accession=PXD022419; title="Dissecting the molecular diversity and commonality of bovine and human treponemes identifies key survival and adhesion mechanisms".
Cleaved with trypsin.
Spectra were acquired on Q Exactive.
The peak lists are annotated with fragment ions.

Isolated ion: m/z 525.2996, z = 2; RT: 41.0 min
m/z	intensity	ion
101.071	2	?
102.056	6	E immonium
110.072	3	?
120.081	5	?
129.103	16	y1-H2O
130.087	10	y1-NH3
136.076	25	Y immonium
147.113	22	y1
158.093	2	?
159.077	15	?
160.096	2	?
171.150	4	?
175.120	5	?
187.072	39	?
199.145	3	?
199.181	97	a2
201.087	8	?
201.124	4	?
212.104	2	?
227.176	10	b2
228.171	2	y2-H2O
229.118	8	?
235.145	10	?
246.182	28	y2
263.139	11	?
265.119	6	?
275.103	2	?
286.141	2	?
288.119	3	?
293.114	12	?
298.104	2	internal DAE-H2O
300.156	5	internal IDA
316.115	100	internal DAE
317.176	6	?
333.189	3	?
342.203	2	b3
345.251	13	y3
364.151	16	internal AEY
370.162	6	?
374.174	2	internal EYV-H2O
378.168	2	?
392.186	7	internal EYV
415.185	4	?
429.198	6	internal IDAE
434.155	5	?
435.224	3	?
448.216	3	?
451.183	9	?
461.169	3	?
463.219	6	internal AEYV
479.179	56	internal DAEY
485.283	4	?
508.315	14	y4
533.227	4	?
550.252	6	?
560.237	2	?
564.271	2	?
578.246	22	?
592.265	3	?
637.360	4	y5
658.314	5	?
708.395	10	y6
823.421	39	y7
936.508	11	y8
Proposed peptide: IIDAEYVVK (near certain)
Formula: C49H80N10O15; Calculated mass: 1048.5805 Da; Mass error: +4.0 ppm; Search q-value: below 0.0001; Residues whose order the peaks leave open: none